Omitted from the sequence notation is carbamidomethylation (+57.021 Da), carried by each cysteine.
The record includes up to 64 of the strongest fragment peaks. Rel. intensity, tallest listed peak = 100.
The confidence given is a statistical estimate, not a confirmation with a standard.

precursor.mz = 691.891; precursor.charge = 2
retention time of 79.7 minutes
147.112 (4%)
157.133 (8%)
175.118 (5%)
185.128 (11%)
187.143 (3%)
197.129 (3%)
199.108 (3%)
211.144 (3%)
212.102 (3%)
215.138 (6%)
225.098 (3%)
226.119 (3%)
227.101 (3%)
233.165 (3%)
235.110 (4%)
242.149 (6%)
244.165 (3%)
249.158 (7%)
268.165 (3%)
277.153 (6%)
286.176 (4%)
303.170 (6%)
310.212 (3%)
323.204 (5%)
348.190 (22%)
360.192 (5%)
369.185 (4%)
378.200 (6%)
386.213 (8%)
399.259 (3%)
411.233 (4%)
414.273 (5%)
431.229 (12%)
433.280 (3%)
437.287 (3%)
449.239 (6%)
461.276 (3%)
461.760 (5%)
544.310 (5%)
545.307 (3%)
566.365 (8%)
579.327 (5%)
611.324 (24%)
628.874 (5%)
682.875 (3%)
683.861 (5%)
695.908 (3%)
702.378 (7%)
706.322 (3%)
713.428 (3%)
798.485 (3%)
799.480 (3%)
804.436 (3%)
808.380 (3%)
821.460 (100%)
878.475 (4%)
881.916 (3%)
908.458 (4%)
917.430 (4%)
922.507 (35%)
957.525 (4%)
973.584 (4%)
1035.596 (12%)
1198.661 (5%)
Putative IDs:
- IAYLTPLPQPNR, 99%
PTMs: none; Matched intensity: 68%; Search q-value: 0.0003; Observed mass: 1381.767 Da; Termini: one end was not made by the enzyme; Residues the ladder does not order: I1-A2, P6-L7, P8-Q9, P10-N11
Peak assignments: a2 (157.133), y1 (175.118), b2 (185.128), internal LT-CO (187.143), internal LT-H2O (197.129), internal TP (199.108), internal PL (211.144), internal PN (212.102), internal LT (215.138), internal PQ (226.119), internal YL-CO (249.158), internal YL (277.153), b3 (348.190), internal YLT-H2O (360.192), y3-NH3 (369.185), internal YLT (378.200), y3 (386.213), y7++ (411.233), a4 (433.280), internal AYLT (449.239), b4 (461.276), y8++ (461.760), b5-H2O (544.310), y5 (611.324), y7-NH3 (804.436), y7 (821.460), y8 (922.507), y9 (1035.596), y10 (1198.661)

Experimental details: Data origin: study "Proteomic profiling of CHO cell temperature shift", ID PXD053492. Species: Cricetulus griseus. Conditions of this sample: strain: CHO-K1 (monoclonal antibody producing); material: cells; medium: SFM-II; treatment: temperature shift to 31 °C. The protease here was trypsin. The measurements used Orbitrap Eclipse as the mass spectrometer and HCD for fragmentation.